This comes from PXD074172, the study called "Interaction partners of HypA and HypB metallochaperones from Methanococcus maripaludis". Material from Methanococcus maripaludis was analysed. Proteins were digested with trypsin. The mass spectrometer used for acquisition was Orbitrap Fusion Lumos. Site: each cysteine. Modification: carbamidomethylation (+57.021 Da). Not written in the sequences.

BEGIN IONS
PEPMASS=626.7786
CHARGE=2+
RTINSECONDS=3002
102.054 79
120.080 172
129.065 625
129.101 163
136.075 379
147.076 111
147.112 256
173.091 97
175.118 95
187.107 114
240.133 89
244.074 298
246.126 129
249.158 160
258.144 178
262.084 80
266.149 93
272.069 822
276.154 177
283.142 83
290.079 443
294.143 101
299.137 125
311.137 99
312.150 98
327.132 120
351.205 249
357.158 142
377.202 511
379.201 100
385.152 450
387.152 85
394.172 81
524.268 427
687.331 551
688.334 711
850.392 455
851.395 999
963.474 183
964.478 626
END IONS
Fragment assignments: a1 102.054, imm. F 120.080, y1-H2O 129.101, imm. Y 136.075, y1 147.112, y2-H2O 258.144, a2 262.084, b2-H2O 272.069, y2 276.154, internal-YF-CO 283.142, b2 290.079, internal-YY-CO 299.137, internal-YF 311.137, internal-YY 327.132, y3 377.202, b3-H2O 385.152, y4 524.268, y5 687.331, y6 850.392, y7 963.474
Putative peptide: ECLYYFTEK
Certainty: 99%
Modifications: only the fixed ones | Molecular formula: C58H81N11O18S | Calculated monoisotopic mass: 1251.5482 Da | Mass error: -4.4 ppm | Matched intensity: 53% | Protein: Abortive phage infection protein C-terminal domain-containing protein (MMP0481, Q6LZZ2) | Residues: 595-603 | Precursor neutral mass: 1251.543 Da | Order not shown by the fragments: E1-C2